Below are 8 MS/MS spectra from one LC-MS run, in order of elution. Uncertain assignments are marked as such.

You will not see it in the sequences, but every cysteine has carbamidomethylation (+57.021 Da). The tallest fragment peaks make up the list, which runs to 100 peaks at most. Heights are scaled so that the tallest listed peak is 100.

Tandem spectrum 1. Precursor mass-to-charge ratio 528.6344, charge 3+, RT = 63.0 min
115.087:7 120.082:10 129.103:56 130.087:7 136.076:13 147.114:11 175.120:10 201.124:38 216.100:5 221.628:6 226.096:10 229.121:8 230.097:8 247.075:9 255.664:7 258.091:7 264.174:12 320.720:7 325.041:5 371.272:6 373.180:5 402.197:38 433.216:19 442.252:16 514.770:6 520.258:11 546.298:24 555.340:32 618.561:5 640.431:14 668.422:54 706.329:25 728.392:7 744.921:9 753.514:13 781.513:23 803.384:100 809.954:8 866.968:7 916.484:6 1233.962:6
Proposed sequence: RNK[Carbamyl]LILPCLGNSR
Assignment confidence: 0.75
Competing matches: [Carbamyl]-RNKLILPCLGNSR, 0.10
Neutral mass: 1582.881 Da
Assignments under the best match:
y1: 175.120
y4: 433.216
y5: 546.298
y6: 706.329
y7: 803.384
y7^2: 402.197
y8: 916.484
b3: 442.252
b3^2: 221.628
b4: 555.340
b5: 668.422
b6: 781.513
a5: 640.431
a6: 753.514
internal PC-CO: 230.097
internal PC: 258.091

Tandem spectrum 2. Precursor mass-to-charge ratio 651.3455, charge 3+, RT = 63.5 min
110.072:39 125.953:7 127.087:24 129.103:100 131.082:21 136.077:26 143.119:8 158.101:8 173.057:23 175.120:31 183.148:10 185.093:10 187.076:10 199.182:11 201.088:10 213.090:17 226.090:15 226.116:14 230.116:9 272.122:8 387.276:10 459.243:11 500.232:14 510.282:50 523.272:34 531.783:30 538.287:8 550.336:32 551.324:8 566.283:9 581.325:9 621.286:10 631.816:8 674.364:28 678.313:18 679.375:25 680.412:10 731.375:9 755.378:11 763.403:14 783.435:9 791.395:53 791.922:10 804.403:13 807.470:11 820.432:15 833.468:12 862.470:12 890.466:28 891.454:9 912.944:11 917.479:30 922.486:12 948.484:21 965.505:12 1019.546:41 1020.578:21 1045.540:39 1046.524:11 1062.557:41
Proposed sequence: YKAEEGIVPDK[Carbamyl]EYVLR
Assignment confidence: 0.90
Calculated mass: 1951.0051 Da
Neutral mass: 1951.015 Da
Assignments:
y1: 175.120
y3: 387.276
y4: 550.336
y5: 679.375
y7: 965.505
y8: 1062.557
y8^2: 531.783
y9^2: 581.325
b5: 621.286
b6: 678.313
b7: 791.395
b8: 890.466
y6-NH3: 833.468
y7-NH3: 948.484
y8-NH3: 1045.540
y8-NH3^2: 523.272
a7: 763.403
a8: 862.470
Imm-Y: 136.077

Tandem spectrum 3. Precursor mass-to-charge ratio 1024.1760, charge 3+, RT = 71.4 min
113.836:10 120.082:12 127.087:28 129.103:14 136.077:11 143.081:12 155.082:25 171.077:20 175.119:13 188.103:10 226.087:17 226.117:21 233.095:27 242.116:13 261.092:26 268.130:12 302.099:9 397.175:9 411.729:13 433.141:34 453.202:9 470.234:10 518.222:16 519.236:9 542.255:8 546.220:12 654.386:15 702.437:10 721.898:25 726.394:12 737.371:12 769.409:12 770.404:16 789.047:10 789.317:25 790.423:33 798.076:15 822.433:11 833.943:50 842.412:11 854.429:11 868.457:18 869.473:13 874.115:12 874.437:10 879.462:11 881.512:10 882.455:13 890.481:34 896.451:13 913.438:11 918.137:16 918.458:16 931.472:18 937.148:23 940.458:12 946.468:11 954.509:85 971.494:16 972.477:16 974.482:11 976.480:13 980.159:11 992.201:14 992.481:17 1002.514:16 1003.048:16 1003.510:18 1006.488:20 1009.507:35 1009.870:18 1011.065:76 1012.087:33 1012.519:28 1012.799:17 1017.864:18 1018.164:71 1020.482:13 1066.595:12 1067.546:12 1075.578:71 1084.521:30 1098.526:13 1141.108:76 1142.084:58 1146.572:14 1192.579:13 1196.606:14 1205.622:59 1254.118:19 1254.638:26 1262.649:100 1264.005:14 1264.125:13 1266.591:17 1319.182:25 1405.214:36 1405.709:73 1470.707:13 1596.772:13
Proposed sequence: MEGDLNEMEIQLSHANRQAAEATKNLR via the M+1 peak
Assignment confidence: 0.99
Calculated mass: 3068.4768 Da
Neutral mass: 3069.506 Da (M+1 peak)
Assignments:
y1: 175.119
y6: 702.437
y13^2: 721.898
y14^2: 790.423
y15^2: 833.943
y16^2: 890.481
y17^2: 954.509
y18^2: 1011.065
y19^2: 1075.578
y20^2: 1141.108
y21^2: 1205.622
y22^2: 1262.649
y23^2: 1319.182
y24^3: 918.137
y25^2: 1405.214
y25^3: 937.148
y26^3: 980.159
b2: 261.092
b4: 433.141
b5: 546.220
b7: 789.317
y21-H2O^2: 1196.606
y22-NH3^2: 1254.118
a2: 233.095
precursor-NH3^3: 1018.164
internal AA: 143.081
internal EGD: 302.099
y25^2 13C: 1405.709

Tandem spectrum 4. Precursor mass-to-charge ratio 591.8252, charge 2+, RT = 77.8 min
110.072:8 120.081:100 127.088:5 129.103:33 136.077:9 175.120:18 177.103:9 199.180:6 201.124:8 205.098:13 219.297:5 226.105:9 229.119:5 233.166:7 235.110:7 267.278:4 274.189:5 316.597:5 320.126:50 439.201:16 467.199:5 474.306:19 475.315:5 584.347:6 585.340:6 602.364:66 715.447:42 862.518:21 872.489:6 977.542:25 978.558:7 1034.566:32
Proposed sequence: FGDFIQTVVR via the M+1 peak
Assignment confidence: 0.99
Calculated mass: 1180.6241 Da
Neutral mass: 1181.636 Da (M+1 peak)
Assignments:
y1: 175.120
y2: 274.189
y4: 474.306
y5: 602.364
y6: 715.447
y7: 862.518
y8: 977.542
y9: 1034.566
b2: 205.098
b3: 320.126
b4: 467.199
y5-NH3: 585.340
a2: 177.103
a4: 439.201
internal TV: 201.124
Imm-F: 120.081

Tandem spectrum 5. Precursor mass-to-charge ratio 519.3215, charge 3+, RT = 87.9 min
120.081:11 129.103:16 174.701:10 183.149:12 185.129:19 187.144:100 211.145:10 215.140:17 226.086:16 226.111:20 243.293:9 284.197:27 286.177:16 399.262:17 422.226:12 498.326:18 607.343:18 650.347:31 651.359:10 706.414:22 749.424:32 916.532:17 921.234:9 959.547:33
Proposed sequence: TIALVVPLVGK[Carbamyl]SSTK
Assignment confidence: 0.90
Calculated mass: 1554.9345 Da
Neutral mass: 1554.943 Da
Assignments:
y4: 422.226
y6: 650.347
y7: 749.424
y9: 959.547
b2: 215.140
b3: 286.177
b4: 399.262
b5: 498.326
y1-H2O: 129.103
a2: 187.144
internal PL-CO: 183.149
internal IA: 185.129
internal PL: 211.145
internal ALV: 284.197

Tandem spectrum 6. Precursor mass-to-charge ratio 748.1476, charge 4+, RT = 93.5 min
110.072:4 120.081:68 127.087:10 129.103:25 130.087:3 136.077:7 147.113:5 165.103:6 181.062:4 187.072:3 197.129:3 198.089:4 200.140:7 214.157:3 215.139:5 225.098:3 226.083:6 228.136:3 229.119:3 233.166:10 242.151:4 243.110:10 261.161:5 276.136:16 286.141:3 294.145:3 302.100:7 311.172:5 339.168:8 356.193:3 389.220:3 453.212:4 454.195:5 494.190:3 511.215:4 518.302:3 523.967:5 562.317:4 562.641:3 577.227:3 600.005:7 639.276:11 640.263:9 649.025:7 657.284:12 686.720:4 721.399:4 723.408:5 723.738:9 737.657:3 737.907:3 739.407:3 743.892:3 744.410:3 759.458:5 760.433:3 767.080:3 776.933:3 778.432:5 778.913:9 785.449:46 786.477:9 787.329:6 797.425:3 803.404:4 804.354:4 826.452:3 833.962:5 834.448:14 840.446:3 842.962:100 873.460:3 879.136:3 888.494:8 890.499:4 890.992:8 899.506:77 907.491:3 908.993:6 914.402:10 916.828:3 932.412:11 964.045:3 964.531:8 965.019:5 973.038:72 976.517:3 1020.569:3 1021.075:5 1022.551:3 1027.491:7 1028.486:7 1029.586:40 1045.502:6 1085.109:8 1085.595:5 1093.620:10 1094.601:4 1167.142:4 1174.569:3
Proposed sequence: QNLDGEFQLFIN[Deamidated]GLRNQIEQIRSQK
Assignment confidence: 0.98
Calculated mass: 2988.5417 Da
Neutral mass: 2988.561 Da
Assignments:
y1: 147.113
y4: 518.302
y6: 759.458
y7: 888.494
y13^2: 785.449
y13^3: 523.967
y14^2: 842.962
y14^3: 562.317
y15^2: 899.506
y15^3: 600.005
y16^2: 973.038
y16^3: 649.025
y17^2: 1029.586
y17^3: 686.720
y18^2: 1093.620
y19^2: 1167.142
y19^3: 778.432
y21^3: 840.446
b2: 243.110
b3: 356.193
b6: 657.284
b7: 804.354
b8: 932.412
b9: 1045.502
y1-H2O: 129.103
y1-NH3: 130.087
y13-NH3^2: 776.933
y14-H2O^2: 833.962
y14-NH3^2: 834.448
y15-H2O^2: 890.499
y15-NH3^2: 890.992
y16-H2O^2: 964.045
y16-NH3^2: 964.531
y17-H2O^2: 1020.569
y17-NH3^2: 1021.075
y18-NH3^2: 1085.109
b2-H2O: 225.098
b2-NH3: 226.083
b3-NH3: 339.168
b4-H2O: 453.212
b4-NH3: 454.195
b5-NH3: 511.215
b6-H2O: 639.276
b6-NH3: 640.263
b7-NH3: 787.329
b8-H2O: 914.402
b9-H2O: 1027.491
b9-NH3: 1028.486
b10-H2O: 1174.569
precursor-NH3^4: 743.892
internal GE: 187.072
internal NL-CO: 200.140
internal QL-CO: 214.157
internal NL: 228.136
internal LD: 229.119
internal LF-CO: 233.166
internal QL: 242.151
internal LF: 261.161
internal FQ: 276.136
internal LDG: 286.141
internal DGE: 302.100
internal FQL: 389.220
Imm-F: 120.081

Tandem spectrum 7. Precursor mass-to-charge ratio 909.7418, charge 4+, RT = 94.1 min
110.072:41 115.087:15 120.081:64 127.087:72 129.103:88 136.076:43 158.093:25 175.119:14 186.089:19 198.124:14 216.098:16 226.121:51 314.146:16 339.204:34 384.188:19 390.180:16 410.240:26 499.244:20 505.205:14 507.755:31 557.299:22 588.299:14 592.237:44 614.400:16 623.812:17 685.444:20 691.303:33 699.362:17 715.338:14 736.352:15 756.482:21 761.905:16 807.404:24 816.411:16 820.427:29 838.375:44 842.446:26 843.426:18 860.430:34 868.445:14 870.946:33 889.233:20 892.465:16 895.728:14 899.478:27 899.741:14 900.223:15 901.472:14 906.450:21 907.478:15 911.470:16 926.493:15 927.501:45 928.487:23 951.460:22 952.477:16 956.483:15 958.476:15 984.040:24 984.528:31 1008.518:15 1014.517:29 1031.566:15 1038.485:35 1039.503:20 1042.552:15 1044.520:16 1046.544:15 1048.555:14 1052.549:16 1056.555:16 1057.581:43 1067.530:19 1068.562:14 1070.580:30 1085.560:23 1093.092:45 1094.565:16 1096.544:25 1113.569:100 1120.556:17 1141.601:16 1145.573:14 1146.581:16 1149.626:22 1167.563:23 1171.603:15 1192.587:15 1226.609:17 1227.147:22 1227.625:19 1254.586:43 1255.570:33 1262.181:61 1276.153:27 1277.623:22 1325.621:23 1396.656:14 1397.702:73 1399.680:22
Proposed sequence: EAGSRVDQK[Carbamyl]VPQIAFIITGGKPEDDGQAAALALAR
Assignment confidence: 0.35
Competing matches: other, 0.65
Neutral mass: 3634.938 Da
Assignments:
y1: 175.119
y6: 614.400
y7: 685.444
y8: 756.482
y12: 1171.603
y14: 1397.702
y14^2: 699.362
y17^2: 820.427
y18^2: 870.946
y19^2: 927.501
y20^2: 984.040
y21^2: 1057.581
y22^2: 1093.092
y23^2: 1149.626
y25^2: 1262.181
b7: 715.338
b9: 1014.517
b9^2: 507.755
b10: 1113.569
b14^2: 761.905
b15^3: 557.299
y1-NH3: 158.093
y21-H2O^2: 1048.555
b9-NH3^2: 499.244
b10-NH3: 1096.544
b11-H2O: 1192.587
internal AGS: 216.098
internal PQI: 339.204
internal PQIA: 410.240
Imm-F: 120.081

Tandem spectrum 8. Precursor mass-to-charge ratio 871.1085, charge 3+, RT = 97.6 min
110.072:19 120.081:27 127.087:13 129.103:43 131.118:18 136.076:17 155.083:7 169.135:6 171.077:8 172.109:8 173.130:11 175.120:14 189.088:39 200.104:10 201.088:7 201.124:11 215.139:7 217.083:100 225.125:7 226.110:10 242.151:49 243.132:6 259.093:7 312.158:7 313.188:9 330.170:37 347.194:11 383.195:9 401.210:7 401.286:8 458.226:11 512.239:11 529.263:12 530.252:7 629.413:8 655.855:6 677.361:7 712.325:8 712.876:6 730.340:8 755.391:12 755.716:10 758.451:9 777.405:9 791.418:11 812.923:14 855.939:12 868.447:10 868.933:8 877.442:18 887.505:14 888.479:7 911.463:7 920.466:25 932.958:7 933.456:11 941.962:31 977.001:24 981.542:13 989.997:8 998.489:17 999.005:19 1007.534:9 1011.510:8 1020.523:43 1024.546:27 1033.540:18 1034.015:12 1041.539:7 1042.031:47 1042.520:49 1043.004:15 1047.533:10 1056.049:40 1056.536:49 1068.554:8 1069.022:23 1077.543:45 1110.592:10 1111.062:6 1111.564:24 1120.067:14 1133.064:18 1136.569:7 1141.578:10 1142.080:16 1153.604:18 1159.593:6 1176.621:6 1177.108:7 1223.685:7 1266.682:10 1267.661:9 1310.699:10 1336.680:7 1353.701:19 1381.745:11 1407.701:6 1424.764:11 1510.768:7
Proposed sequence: SELQASLEEAEASLEHEEGK[Carbamyl]ILR
Assignment confidence: 0.85
Competing matches: other, 0.15
Calculated mass: 2610.2773 Da
Neutral mass: 2610.304 Da
Assignments:
y1: 175.120
y3: 401.286
y5: 629.413
y6: 758.451
y7: 887.505
y8: 1024.546
y9: 1153.604
y10: 1266.682
y11: 1353.701
y11^2: 677.361
y12: 1424.764
y12^2: 712.876
y13^2: 777.405
y14^2: 812.923
y15^2: 877.442
y16^2: 941.962
y17^2: 998.489
y18^2: 1042.031
y19^2: 1077.543
y20^2: 1141.578
b2: 217.083
b3: 330.170
b4: 458.226
b5: 529.263
y8-NH3: 1007.534
y9-NH3: 1136.569
y11-NH3: 1336.680
y15-H2O^2: 868.447
y15-NH3^2: 868.933
y16-H2O^2: 932.958
y16-NH3^2: 933.456
y17-NH3^2: 989.997
y19-NH3^2: 1069.022
y20-NH3^2: 1133.064
b3-H2O: 312.158
b5-NH3: 512.239
a2: 189.088
internal QA-CO: 172.109
internal SL-CO: 173.130
internal QA: 200.104
internal EA: 201.088
internal SL: 201.124
internal LQ: 242.151
internal EE: 259.093
internal LQA: 313.188
Imm-H: 110.072
y20^2 13C: 1142.080

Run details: Species in the dataset: Anolis carolinensis and Pogona vitticeps. The study tests whether genes linked to claws (hair keratin homologs and epidermal differentiation complex genes EDYM1 and EDCCs) are expressed as proteins in lizard claws. Claws or claw-bearing toes and skin of the green anole and bearded dragon were compared by shotgun proteomics. Experimental condition: material: back skin. Protease used: trypsin. Spectra from Orbitrap Exploris 480, fragmentation method HCD.